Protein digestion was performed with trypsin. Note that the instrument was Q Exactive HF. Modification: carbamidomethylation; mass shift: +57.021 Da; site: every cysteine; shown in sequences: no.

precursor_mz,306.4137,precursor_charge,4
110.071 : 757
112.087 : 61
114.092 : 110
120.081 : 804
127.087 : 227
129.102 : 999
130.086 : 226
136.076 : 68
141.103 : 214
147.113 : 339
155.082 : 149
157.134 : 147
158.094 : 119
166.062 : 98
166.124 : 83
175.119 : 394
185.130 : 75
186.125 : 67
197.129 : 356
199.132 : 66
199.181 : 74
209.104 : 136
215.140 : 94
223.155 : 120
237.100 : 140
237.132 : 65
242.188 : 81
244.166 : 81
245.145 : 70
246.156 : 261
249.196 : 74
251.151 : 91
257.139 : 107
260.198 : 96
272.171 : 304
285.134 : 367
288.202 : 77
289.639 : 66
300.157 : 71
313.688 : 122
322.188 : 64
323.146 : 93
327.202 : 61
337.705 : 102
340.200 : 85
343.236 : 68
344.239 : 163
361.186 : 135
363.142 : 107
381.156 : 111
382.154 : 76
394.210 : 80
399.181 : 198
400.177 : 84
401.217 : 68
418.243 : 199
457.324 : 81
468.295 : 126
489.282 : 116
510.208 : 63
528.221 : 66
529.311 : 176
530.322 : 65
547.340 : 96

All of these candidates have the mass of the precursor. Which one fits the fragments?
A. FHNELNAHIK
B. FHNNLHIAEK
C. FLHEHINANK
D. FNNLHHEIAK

A, FHNELNAHIK.

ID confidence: 0.99
Fragment annotation:
110.071 imm. H
120.081 imm. F
129.102 y1-H2O
130.086 y1-NH3
147.113 y1
199.132 y3^2
242.188 y2-H2O
257.139 a2
260.198 y2
285.134 b2
322.188 internal AHI
323.146 internal NAH
382.154 b3-NH3
399.181 b3
468.295 y4
510.208 b4-H2O
528.221 b4